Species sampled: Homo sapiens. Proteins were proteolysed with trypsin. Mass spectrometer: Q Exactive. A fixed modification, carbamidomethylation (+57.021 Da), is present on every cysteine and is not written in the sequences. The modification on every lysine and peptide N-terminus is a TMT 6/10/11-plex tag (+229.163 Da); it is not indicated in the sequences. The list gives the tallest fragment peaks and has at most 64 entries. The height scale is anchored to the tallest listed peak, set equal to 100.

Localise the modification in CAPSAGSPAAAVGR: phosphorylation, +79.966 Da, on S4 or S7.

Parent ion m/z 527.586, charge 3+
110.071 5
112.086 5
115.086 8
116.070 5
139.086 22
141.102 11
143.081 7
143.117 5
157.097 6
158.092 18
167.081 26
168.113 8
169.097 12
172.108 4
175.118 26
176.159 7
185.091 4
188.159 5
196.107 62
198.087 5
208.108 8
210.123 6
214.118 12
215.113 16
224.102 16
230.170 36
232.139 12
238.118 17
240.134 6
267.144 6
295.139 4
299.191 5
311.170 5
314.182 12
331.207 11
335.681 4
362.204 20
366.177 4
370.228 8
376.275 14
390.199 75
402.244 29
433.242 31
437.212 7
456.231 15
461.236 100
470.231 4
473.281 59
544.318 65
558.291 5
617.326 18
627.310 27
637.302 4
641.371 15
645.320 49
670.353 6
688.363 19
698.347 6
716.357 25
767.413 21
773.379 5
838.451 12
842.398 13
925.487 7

S7 carries the modification: CAPSAGS(+79.97)PAAAVGR. The modification must be on S7, not on S4, to fit b4 at 645.320, b5 at 716.357 and b6 at 773.379.

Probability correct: 99%
Fragment annotation: 175.118 -> y1, 232.139 -> y2, 331.207 -> y3, 402.244 -> y4, 473.281 -> y5, 544.318 -> y6, 641.371 -> y7, 390.199 -> b1, 461.236 -> b2, 558.291 -> b3, 645.320 -> b4, 716.357 -> b5, 773.379 -> b6, 158.092 -> y1-NH3, 215.113 -> y2-NH3, 314.182 -> y3-NH3, 767.413 -> y9-H3PO4, 838.451 -> y10-H3PO4, 925.487 -> y11-H3PO4, 627.310 -> b4-H2O, 698.347 -> b5-H2O, 842.398 -> b7-H3PO4, 362.204 -> a1, 433.242 -> a2, 617.326 -> a4, 688.363 -> a5, 115.086 -> int. AA-CO, 141.102 -> int. AP-CO, 143.081 -> int. AA, 157.097 -> int. VG, 167.081 -> int. PS-H2O, 169.097 -> int. AP, 185.091 -> int. PS, 214.118 -> int. AAA, 240.134 -> int. PAA, 311.170 -> int. PAAA, 112.086 -> Imm-R-NH3, 230.170 -> intact tag